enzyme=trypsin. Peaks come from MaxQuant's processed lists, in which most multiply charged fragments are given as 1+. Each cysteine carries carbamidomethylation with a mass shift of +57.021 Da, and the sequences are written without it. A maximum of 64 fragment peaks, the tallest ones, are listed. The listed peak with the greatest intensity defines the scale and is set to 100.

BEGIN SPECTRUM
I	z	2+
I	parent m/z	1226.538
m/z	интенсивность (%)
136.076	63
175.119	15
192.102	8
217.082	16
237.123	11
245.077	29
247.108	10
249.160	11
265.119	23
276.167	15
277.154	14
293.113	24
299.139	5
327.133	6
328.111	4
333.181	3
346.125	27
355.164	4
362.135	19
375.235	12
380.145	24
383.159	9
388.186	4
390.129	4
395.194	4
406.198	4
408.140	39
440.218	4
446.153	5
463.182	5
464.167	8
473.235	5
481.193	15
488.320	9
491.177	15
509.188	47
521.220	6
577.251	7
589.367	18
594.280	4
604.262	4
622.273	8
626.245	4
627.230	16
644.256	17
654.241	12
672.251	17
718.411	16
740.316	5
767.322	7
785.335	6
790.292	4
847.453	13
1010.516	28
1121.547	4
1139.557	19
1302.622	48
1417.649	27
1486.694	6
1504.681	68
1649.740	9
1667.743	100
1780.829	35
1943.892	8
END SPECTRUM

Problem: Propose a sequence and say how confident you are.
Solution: YTDEYIYSDYEYEETLVTR (99%)

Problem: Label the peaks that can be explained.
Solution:
m/z 175.119: y1
m/z 276.167: y2
m/z 375.235: y3
m/z 488.320: y4
m/z 589.367: y5
m/z 718.411: y6
m/z 847.453: y7
m/z 1010.516: y8
m/z 1139.557: y9
m/z 1302.622: y10
m/z 1417.649: y11
m/z 1504.681: y12
m/z 1667.743: y13
m/z 1780.829: y14
m/z 1943.892: y15
m/z 265.119: b2
m/z 380.145: b3
m/z 509.188: b4
m/z 672.251: b5
m/z 785.335: b6
m/z 1121.547: y9-18
m/z 1649.740: y13-18
m/z 247.108: b2-18
m/z 362.135: b3-18
m/z 491.177: b4-18
m/z 654.241: b5-18
m/z 767.322: b6-18
m/z 237.123: a2
m/z 481.193: a4
m/z 644.256: a5
m/z 217.082: int TD
m/z 245.077: int DE
m/z 249.160: int YI-28
m/z 277.154: int YI
m/z 293.113: int EY
m/z 328.111: int TDE-18
m/z 346.125: int TDE
m/z 388.186: int EYI-18
m/z 390.129: int DEY-18
m/z 406.198: int EYI
m/z 408.140: int DEY
m/z 440.218: int YIY
m/z 521.220: int DEYI
m/z 136.076: Imm-Y

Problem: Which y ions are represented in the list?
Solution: y1, y2, y3, y4, y5, y6, y7, y8, y9, y10, y11, y12, y13, y14 and y15.

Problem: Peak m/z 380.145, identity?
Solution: At m/z 380.145: b3, corresponding to the first 3 residues (YTD), charge 1+.

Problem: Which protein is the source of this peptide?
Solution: Inositol-3-phosphate synthase (LOC118271915, A0A9R0DMG0, Spodoptera frugiperda), residues 16 to 34 (other genes whose proteins hold it: 1).